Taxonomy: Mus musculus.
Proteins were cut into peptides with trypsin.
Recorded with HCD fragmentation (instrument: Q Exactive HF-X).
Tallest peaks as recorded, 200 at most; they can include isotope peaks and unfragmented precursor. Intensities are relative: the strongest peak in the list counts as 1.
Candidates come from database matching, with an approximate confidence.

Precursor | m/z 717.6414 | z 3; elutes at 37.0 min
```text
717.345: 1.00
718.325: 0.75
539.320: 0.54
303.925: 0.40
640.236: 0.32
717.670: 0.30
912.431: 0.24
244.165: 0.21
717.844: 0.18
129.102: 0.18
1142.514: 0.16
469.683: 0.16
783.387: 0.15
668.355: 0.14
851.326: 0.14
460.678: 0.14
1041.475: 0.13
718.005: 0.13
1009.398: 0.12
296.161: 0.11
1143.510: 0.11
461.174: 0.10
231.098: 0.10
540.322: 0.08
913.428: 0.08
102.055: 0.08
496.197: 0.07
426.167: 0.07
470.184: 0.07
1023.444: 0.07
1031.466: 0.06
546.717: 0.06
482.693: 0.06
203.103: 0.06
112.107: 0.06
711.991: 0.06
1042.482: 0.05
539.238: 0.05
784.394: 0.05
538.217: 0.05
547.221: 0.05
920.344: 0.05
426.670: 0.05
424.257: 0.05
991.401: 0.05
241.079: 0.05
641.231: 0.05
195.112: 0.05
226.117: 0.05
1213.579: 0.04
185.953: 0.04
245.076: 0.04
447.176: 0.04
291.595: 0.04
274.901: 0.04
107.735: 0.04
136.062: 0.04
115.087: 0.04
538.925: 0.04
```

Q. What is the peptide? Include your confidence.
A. DGAHSGDPNSATEEDEPPTPK - 0.99

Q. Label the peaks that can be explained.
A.
102.055  immonium E
129.102  y1-H2O
195.112  int PP
203.103  int TE-CO
231.098  int TE
244.165  y2
245.076  int ED
296.161  int PPT
424.257  y4-H2O
426.167  b9^2+
426.670  b9^2+ iso1
460.678  b10-H2O^2+
461.174  b10-NH3^2+
469.683  b10^2+
470.184  b10^2+ iso1
496.197  b11-H2O^2+
539.320  y5
540.322  y5 iso1
546.717  b12-H2O^2+
547.221  b12-H2O^2+ iso1
640.236  b7
668.355  y6
783.387  y7
784.394  y7 iso1
851.326  b9
912.431  y8
913.428  y8 iso1
920.344  b10-H2O
1009.398  b11
1041.475  y9
1042.482  y9 iso1
1142.514  y10
1143.510  y10 iso1